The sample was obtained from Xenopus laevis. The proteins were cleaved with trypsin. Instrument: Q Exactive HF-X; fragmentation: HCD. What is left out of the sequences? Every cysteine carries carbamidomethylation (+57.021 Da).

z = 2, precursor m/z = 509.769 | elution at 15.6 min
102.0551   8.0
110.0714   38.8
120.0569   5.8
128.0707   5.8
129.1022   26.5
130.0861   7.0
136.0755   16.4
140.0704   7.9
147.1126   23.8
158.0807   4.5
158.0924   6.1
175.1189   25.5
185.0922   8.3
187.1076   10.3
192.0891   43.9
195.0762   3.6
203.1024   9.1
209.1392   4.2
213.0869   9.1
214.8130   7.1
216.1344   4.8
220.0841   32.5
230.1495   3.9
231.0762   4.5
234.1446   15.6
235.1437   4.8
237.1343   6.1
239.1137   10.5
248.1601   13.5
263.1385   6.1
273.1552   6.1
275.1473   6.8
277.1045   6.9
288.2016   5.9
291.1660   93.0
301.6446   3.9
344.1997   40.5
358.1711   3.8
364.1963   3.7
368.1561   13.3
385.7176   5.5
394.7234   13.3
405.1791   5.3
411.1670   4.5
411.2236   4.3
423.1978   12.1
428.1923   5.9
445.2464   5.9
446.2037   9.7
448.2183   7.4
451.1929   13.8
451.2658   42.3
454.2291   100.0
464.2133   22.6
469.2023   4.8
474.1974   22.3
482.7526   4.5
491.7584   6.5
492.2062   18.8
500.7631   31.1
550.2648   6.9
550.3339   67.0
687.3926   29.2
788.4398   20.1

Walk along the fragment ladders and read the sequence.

Precursor m/z 509.769 at 2+ works out to 1017.523 Da neutral mass.

Series: y; read from: C-terminus; start: water plus a proton (19.018):
y1 175.1189: +156.1011 = R
y2 288.2016: +113.0827 = L/I
y3 451.2658: +163.0642 = Y
y4 550.3339: +99.0681 = V
y5 687.3926: +137.0587 = H
y6 788.4398: +101.0472 = T
From the last y ion to the whole peptide (MH+): 230.09 = a gap (could be E + T, or M + V, in either order)

So far the sequence reads (230.09 Da)THVYLR, with masses in place of the unread parts. Mass does not tell L from I, so L stands for either.

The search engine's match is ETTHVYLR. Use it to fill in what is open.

230.09 = ET (calculated 230.090)
The peptide's calculated mass is 1017.524 Da.

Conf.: 99%
Peak labels:
a1: 102.0551
immonium H: 110.0714
immonium Y: 136.0755
y1-NH3: 158.0924
y1: 175.1189
a2: 203.1024
b2-H2O: 213.0869
y2: 288.2016
y5^2+: 344.1997
y6-H2O^2+: 385.7176
y6^2+: 394.7234
y7^2+: 445.2464
b4-H2O: 451.1929
y3: 451.2658
b4: 469.2023
precursor-H2O^2+: 500.7631
b5-H2O: 550.2648
y4: 550.3339
y5: 687.3926
y6: 788.4398